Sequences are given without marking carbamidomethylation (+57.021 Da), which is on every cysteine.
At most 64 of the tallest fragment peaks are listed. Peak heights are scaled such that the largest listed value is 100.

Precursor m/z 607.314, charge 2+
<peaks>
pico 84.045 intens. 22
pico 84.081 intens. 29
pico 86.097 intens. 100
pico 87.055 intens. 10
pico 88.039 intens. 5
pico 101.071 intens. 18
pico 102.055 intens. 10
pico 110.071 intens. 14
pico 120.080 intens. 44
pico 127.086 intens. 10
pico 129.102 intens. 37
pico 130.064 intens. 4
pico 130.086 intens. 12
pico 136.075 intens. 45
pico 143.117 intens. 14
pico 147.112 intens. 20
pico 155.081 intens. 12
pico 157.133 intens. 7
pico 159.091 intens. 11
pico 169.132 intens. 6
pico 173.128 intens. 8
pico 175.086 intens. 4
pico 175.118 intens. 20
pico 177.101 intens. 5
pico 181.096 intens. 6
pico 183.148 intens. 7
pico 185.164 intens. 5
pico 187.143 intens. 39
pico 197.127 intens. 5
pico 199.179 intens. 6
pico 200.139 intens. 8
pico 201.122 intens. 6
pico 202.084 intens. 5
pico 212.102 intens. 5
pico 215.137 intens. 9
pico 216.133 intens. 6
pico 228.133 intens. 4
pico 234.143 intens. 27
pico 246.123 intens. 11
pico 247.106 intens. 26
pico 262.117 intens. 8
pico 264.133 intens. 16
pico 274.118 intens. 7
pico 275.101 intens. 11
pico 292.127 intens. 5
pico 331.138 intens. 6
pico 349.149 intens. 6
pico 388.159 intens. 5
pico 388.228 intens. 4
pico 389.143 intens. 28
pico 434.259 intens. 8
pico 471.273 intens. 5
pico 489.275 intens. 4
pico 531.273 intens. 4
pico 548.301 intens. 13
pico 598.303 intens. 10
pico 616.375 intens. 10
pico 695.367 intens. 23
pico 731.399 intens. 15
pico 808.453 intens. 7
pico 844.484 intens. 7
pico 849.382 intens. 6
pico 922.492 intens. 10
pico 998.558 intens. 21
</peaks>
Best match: QYNLFNSISK, probability 99%
PTMs: none; Chemical formula: C55H84N14O17; Theoretical neutral mass: 1212.6139 Da; Explained intensity: 65%; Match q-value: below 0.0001; Residues whose order the peaks leave open: Q1-Y2, S7-I8
Assigned peaks:
- y1, 147.112
- y2, 234.143
- y4, 434.259
- y5, 548.301
- y6, 695.367
- y7, 808.453
- y8, 922.492
- b2, 292.127
- y1-H2O, 129.102
- y1-NH3, 130.086
- y2-H2O, 216.133
- y5-NH3, 531.273
- b2-H2O, 274.118
- b2-NH3, 275.101
- b3-H2O, 388.159
- b3-NH3, 389.143
- b7-H2O, 849.382
- a1, 101.071
- a2, 264.133
- parent-H2O++, 598.303
- int. SI-CO, 173.128
- int. NL-CO, 200.139
- int. SI, 201.122
- int. NL, 228.133
- int. FN, 262.117
- int. FNS-H2O, 331.138
- int. FNS, 349.149
- Q-NH3 immonium, 84.045
- K-NH3 immonium, 84.081
- L/I immonium, 86.097
- N immonium, 87.055
- F immonium, 120.080
- Y immonium, 136.075

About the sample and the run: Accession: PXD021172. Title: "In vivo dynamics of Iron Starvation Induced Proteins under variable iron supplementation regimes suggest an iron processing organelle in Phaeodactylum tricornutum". The sample under study is from Phaeodactylum tricornutum. Experimental condition: material: cells. The protease here was trypsin. Measurements were performed with Q Exactive Plus as the instrument.